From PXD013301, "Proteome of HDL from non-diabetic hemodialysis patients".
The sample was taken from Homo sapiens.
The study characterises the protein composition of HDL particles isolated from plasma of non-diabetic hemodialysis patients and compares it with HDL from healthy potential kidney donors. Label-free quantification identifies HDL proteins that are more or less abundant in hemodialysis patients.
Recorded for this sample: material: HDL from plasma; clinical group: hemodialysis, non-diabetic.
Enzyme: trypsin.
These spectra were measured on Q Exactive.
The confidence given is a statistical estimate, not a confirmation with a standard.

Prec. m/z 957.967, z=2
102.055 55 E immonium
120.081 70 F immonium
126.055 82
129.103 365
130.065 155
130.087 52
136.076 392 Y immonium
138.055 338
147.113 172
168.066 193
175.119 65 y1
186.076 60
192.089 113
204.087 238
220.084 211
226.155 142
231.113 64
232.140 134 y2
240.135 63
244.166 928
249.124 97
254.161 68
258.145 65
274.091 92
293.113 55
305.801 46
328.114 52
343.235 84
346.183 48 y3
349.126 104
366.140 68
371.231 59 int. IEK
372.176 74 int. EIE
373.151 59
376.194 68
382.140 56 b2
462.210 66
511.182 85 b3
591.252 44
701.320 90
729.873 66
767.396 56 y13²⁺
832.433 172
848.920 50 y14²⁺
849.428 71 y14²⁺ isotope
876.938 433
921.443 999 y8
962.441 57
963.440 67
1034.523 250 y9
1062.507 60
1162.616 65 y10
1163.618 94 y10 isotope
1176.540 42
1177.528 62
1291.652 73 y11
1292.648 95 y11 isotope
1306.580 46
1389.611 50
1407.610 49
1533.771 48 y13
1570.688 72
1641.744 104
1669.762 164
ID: W[Dioxidation]YEIEKIPTTFENGR - probable
Modifications: dioxidation on W1
Chemical formula: C87H127N21O28
Monoisotopic mass: 1913.9159 Da
Share of listed intensity explained: 33%
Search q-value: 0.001
Protein: Apolipoprotein D (APOD, P05090)
Residues: 46-60